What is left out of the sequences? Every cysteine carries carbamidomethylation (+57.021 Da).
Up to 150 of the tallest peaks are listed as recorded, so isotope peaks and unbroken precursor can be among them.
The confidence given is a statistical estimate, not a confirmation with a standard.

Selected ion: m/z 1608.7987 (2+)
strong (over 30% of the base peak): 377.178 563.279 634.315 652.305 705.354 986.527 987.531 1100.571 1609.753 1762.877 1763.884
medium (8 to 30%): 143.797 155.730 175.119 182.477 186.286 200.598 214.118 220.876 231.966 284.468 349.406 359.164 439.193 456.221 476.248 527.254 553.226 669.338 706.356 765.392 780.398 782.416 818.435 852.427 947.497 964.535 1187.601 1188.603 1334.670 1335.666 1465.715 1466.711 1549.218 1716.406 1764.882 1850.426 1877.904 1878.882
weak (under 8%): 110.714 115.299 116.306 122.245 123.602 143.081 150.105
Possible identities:
1) AAALGGNNISIIEDDPSLMFSNPALAASVSDR, 0.99
Modifications: none
Theoretical neutral mass: 3215.5769 Da
Bonds covered: 18 of 31
Measured neutral mass: 3215.583 Da
Stretches of unproven order: L4-N8, S10-D14, P16-L18, P23-A24, S30-D31
Annotated peaks:
| m/z | ion |
|---|---|
| 143.081 | b2 |
| 175.119 | y1 |
| 214.118 | b3 |
| 359.164 | y3-H2O |
| 377.178 | y3 |
| 476.248 | y4 |
| 563.279 | y5 |
| 634.315 | y6 |
| 652.305 | b8-NH3 |
| 669.338 | b8 |
| 705.354 | y7 |
| 706.356 | y7 13C |
| 765.392 | b9-NH3 |
| 782.416 | b9 |
| 818.435 | y8 |
| 852.427 | b10-NH3 |
| 986.527 | y10 |
| 987.531 | y10 13C |
| 1100.571 | y11 |
| 1187.601 | y12 |
| 1188.603 | y12 13C |
| 1334.670 | y13 |
| 1335.666 | y13 13C |
| 1465.715 | y14 |
| 1466.711 | y14 13C |
| 1762.877 | y17 |
| 1763.884 | y17 13C |
| 1764.882 | y17 13C2 |
| 1877.904 | y18 |

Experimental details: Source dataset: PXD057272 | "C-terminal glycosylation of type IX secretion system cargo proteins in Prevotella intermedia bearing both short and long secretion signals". Sample source (organism): Prevotella intermedia ATCC 25611 = DSM 20706. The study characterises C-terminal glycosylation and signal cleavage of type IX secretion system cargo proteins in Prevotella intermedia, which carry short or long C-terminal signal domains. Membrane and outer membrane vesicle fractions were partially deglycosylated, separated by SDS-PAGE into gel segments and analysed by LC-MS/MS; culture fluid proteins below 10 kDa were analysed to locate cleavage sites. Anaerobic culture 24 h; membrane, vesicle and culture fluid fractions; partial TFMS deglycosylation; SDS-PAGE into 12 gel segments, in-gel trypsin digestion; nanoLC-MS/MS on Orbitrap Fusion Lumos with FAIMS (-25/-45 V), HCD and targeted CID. Sample conditions: strain: ATCC 25611; medium: brain-heart infusion and tryptic soy broth with hemin, vitamin K and cysteine; time: 24 h growth. The protease used was trypsin. The instrument in this experiment was Orbitrap Fusion Lumos.